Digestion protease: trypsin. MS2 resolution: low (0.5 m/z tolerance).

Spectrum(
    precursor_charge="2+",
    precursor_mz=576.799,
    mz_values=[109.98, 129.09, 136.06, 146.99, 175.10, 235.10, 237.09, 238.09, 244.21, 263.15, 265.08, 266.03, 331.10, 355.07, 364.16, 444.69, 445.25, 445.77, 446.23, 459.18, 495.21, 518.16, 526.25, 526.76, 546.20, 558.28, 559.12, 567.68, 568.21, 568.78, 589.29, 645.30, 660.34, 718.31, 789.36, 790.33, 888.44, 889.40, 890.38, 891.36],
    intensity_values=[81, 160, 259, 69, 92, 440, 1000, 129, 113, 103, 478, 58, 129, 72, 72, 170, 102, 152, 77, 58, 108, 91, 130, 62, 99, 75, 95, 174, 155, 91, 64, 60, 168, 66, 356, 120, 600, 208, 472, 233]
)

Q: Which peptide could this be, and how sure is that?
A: TYVENSKSPK
Confidence: 99%
Could also be: none found

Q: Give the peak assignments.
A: [(146.99, "y1"), (244.21, "y2"), (331.10, "y3"), (459.18, "y4"), (546.20, "y5"), (660.34, "y6"), (789.36, "y7"), (888.44, "y8"), (444.69, "y8^2+"), (526.25, "y9^2+"), (265.08, "b2"), (364.16, "b3"), (129.09, "y1-H2O"), (589.29, "b5-H2O"), (237.09, "a2"), (567.68, "p-H2O^2+"), (136.06, "imm. Y"), (790.33, "y7 isotope"), (889.40, "y8 isotope")]